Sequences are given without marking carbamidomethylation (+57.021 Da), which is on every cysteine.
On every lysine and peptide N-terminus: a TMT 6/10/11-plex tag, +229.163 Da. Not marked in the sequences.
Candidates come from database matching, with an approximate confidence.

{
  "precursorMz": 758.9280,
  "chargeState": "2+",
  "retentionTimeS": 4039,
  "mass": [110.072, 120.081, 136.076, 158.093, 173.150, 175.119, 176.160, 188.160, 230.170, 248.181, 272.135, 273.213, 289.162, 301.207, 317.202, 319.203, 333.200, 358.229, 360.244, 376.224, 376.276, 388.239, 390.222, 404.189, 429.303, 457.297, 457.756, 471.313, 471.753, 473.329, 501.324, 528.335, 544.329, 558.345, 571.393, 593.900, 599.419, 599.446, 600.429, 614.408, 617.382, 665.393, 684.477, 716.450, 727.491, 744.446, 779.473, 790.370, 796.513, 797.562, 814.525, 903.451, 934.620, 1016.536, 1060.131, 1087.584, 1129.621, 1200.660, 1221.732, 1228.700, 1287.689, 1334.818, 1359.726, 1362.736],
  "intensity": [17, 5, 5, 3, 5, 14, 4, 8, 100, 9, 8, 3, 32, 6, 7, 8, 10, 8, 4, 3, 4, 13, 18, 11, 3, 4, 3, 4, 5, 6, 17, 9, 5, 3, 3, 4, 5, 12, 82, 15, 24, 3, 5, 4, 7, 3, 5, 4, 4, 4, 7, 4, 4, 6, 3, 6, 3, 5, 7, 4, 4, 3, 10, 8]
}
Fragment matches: 175.119 (y1 +R), 289.162 (y2 +N), 404.189 (y3 +D), 790.370 (y7), 903.451 (y8 +L), 1016.536 (y9 +I), 1129.621 (y10 +I), 1200.660 (y11 +A), 317.202 (b1 +S), 388.239 (b2 +A), 501.324 (b3 +I), 614.408 (b4 +I), 727.491 (b5 +L), 814.525 (b6 +S), 1228.700 (b10), 158.093 (y1-NH3), 272.135 (y2-NH3), 796.513 (b6-H2O), 360.244 (a2), 473.329 (a3), 230.170 (intact tag)
Putative IDs:
- SAIILSLADDNR | 0.99
Theoretical neutral mass: 1515.8460 Da | Error: -3.0 ppm | Intensity explained: 44% | Cleavages seen: 9 of 11 | Order not shown by the fragments: L7-D9
Probable co-eluting peptide: QLGHNYIGTEHLLLGLIR/3 at m/z 759.44, with 471.313 (b2), 528.335 (b3), 571.393 (y5), 665.393 (b4), 684.477 (y6), 797.562 (y7), 934.620 (y8), 1221.732 (y11), 1334.818 (y12)

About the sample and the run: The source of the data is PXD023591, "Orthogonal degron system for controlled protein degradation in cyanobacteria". The sample comes from Synechococcus elongatus PCC 7942 = FACHB-805. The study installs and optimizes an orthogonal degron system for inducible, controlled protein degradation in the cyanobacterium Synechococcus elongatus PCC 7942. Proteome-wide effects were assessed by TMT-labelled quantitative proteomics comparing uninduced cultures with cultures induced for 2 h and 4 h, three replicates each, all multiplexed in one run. Conditions of this sample: strain: PCC 7942; method: TMT labelling, nanoLC-MS/MS Q Exactive HF-X, HCD DDA; mixed conditions: uninduced, 2 h induced, 4 h induced degron system (3 replicates each). The protease used was trypsin.